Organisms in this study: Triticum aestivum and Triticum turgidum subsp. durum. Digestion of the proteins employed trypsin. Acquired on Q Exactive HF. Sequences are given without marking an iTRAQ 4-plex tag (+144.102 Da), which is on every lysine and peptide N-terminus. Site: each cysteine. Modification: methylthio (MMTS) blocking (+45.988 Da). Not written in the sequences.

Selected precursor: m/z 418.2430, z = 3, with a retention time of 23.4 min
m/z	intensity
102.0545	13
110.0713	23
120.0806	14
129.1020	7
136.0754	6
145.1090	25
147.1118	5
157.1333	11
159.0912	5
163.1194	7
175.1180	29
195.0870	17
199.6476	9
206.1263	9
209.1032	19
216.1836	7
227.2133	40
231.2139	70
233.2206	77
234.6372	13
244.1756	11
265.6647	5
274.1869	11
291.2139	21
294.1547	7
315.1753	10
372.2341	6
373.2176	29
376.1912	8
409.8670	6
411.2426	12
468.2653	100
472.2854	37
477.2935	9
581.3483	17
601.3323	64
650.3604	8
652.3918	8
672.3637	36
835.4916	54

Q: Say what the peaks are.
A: y1 +R = 175.1180, y2 +V = 274.1869, y3 +H = 411.2426, y3 2+ = 206.1263, y4 +G = 468.2653, y4 2+ = 234.6372, y5 +I = 581.3483, y6 +A = 652.3918, b1 +V = 244.1756, b2 +E = 373.2176, b3 +V = 472.2854, b4 +E = 601.3323, b5 +A = 672.3637, a1 = 216.1836, int. GH = 195.0870, int. GHV = 294.1547, imm(E) = 102.0545, imm(H) = 110.0713, intact tag = 145.1090

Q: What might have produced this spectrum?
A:
#1 VEVEAIGHVR, probability 99%

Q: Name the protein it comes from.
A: non-specific serine/threonine protein kinase (TRITD_3Bv1G126390, A0A9R1QH90, Triticum turgidum), residues 282 to 291 (shared; other genes: 24).

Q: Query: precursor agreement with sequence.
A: The computed m/z is 418.2425; the error is therefore +1.2 ppm.

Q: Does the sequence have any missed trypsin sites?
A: No.